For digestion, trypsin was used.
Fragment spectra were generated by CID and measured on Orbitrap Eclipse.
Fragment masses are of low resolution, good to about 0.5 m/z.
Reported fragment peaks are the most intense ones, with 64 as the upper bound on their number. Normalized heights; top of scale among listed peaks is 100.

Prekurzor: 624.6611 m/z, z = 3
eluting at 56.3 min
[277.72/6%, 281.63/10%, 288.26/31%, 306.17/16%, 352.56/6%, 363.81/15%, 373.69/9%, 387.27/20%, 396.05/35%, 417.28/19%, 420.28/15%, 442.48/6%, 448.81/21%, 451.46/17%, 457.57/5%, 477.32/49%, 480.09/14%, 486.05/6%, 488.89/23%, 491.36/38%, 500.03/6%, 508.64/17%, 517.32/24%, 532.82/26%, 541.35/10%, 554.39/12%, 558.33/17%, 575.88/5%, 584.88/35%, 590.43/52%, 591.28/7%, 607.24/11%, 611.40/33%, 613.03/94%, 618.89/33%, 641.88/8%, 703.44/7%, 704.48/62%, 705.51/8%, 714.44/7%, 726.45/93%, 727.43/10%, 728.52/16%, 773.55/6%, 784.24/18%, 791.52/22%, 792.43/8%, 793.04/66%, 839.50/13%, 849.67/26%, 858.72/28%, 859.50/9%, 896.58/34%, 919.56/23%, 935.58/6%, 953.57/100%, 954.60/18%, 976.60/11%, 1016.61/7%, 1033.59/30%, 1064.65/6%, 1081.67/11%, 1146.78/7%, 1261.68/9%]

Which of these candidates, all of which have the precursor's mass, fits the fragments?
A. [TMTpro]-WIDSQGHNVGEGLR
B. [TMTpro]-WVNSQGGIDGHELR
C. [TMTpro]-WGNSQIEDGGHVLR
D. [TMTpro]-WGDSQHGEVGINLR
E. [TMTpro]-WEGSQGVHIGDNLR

Candidate B. The matched b and y ions number 4 for A, 30 for B, 5 for C, 5 for D and 6 for E.

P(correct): 0.99
Annotation:
953.57: y9
726.45: y6
793.04: b12(2+)
704.48: b3
590.43: b2
477.32: y9(2+)
491.36: b1
584.88: y11(2+)
896.58: y8
611.40: y5
618.89: precursor-H2O(3+)
288.26: y2
1033.59: b7
849.67: b13(2+)
517.32: b7(2+)
919.56: b5
488.89: b6(2+)
791.52: b4
448.81: y8(2+)
417.28: y3
954.60: y9 isotope
728.52: b11(2+)
306.17: y5(2+)
420.28: y7(2+)
363.81: y6(2+)
839.50: y7
554.39: y4
976.60: b6
1081.67: y10
727.43: y6 isotope
541.35: y10(2+)
1261.68: b9
792.43: b4 isotope
641.88: y12(2+)
705.51: b3 isotope
1016.61: b7-NH3
1146.78: b8
591.28: b2 isotope
1064.65: y10-NH3
773.55: b4-H2O
935.58: y9-H2O
277.72: y4(2+)
575.88: y11-H2O(2+)